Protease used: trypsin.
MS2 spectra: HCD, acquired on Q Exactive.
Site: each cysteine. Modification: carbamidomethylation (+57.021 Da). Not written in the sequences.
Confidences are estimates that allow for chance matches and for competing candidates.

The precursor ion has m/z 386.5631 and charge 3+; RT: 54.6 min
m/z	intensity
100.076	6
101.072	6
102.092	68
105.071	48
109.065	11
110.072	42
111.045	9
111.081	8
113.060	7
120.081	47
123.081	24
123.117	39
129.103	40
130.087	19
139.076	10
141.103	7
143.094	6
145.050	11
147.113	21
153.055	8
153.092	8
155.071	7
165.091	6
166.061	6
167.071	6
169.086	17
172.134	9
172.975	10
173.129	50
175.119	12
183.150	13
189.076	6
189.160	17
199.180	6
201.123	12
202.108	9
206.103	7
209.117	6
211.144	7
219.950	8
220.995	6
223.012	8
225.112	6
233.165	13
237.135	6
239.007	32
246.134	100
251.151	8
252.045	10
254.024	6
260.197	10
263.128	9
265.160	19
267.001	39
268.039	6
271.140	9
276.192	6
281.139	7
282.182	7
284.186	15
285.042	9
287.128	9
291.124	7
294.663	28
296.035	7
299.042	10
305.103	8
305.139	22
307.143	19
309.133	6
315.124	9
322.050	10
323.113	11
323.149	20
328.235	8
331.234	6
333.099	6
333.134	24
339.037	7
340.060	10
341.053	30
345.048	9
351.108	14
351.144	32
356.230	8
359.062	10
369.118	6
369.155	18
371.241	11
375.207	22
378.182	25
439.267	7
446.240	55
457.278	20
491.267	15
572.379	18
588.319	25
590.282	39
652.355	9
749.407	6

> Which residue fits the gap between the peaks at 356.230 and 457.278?
For a gap of 101.048, the match is threonine (T), with residue mass 101.048.

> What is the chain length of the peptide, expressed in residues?
Number of residues: 9.

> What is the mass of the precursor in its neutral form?
1156.667 Da [(m/z − 1.00728) × 3].

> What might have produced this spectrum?
K(gg)ITIPLACK 0.99

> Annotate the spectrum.
y4++ 246.134, y1-H2O+ 129.103, y5++ 294.663, y3+ 378.182, y5+ 588.319, y1+ 147.113, b3+ 457.278, y1-NH3+ 130.087, y2+ 307.143, y4+ 491.267, b2+ 356.230, a2+ 328.235, b3-H2O+ 439.267

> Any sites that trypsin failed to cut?
No missed cleavages.

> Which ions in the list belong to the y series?
y1, y2, y3, y4 and y5.

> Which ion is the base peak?
m/z: 246.134 | Ion: y4++ | Description: the last 4 residues (LACK), charge 2+